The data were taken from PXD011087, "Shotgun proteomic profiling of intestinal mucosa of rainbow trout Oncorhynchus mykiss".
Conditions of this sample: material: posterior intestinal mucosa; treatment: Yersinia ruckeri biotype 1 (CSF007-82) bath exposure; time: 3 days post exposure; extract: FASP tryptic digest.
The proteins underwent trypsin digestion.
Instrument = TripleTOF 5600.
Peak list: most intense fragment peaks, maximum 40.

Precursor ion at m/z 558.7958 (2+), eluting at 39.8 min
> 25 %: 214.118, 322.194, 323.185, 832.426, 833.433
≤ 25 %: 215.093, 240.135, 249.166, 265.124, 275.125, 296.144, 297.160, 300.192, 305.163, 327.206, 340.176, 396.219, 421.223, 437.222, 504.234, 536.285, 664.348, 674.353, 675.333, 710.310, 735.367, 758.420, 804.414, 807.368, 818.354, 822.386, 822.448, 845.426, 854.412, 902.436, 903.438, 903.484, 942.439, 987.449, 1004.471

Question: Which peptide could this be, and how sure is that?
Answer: VNAPAQVDFR (near certain)

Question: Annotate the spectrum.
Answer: y7 at 832.426 | y2 at 322.194 | b2 at 214.118 | y4 at 536.285 | y5 at 664.348 | y6 at 735.367 | y3 at 437.222 | internal-APA at 240.135 | y8 at 903.484 | internal-PAQ at 297.160 | y2-NH3 at 305.163

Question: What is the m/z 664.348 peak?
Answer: Ion: y5. m/z: 664.348. Corresponds to the last 5 residues (QVDFR), charge 1+.

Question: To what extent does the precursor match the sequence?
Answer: Since the calculated m/z is 558.7935, the error works out to +4.2 ppm.